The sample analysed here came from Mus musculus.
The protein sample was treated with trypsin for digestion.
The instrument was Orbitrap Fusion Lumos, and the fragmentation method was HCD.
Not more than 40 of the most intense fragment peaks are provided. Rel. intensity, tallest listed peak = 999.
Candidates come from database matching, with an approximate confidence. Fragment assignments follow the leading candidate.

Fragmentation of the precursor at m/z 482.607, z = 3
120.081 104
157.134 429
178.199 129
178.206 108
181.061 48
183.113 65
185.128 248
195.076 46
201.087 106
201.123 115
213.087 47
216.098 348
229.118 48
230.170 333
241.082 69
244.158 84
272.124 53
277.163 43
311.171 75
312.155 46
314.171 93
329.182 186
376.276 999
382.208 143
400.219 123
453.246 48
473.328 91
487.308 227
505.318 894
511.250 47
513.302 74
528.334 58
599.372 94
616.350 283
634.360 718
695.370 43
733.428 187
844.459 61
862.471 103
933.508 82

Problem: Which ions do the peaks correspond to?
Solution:
376.276  y1 +K[TMT6plex]
505.318  y2 +E
634.360  y3 +E
733.428  y4 +V
862.471  y5 +E
933.508  y6 +A
185.128  b2 +AL
400.219  b4 +SQ
513.302  b5 +L
487.308  y2-H2O
244.158  y2-H2O 2+
616.350  y3-H2O
844.459  y5-H2O
382.208  b4-H2O
695.370  b7-H2O
157.134  a2
183.113  int(LS-H2O)
201.087  int(AE)
201.123  int(LS)
216.098  int(SQ)
229.118  int(EV)
311.171  int(LSQ-H2O)
314.171  int(LAE)
329.182  int(LSQ)
230.170  cleaved tag

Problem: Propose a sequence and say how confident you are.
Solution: ALSQLAEVEEK[TMT6plex] (confidence 0.99)

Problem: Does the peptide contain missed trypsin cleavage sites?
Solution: No, none.

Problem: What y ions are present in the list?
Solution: y1, y2, y3, y4, y5 and y6.

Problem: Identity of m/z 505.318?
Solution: Ion y2 is the peak at m/z 505.318: the last 2 residues (EK), charge 1+.

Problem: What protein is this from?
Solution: Sorting nexin-2 (Snx2, Q9CWK8), residues 363 to 373; it is shared, with other genes numbering 1.